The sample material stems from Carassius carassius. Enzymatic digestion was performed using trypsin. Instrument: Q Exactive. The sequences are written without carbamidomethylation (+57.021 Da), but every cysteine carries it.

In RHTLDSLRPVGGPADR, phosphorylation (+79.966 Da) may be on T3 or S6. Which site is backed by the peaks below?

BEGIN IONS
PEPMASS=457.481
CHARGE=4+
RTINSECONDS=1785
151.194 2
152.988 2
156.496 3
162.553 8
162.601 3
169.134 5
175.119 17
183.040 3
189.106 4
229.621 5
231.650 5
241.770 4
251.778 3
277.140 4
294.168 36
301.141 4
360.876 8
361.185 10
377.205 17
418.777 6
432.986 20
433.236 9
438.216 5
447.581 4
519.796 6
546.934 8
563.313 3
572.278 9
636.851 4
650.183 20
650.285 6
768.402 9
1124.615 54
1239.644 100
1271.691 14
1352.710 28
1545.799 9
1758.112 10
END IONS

The modification is placed on T3, which gives RHT(+79.97)LDSLRPVGGPADR. y11 at 1124.615 and y12 at 1239.644: consistent with T3, not with S6.

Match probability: 95%
Other candidates: RHTLDS(+79.97)LRPVGGPADR - 5%
Fragment assignments for the leading candidate: 1239.644: y12; 1124.615: y11; 294.168: b2; 432.986: precursor-98^4; 175.119: y1; 377.205: b3-98; 1271.691: b12-98; 361.185: y3; 572.278: y6; 768.402: y8; 433.236: precursor-98^4 iso1; 229.621: y4^2; 438.216: b11^3; 189.106: b3-98^2; 277.140: b2-17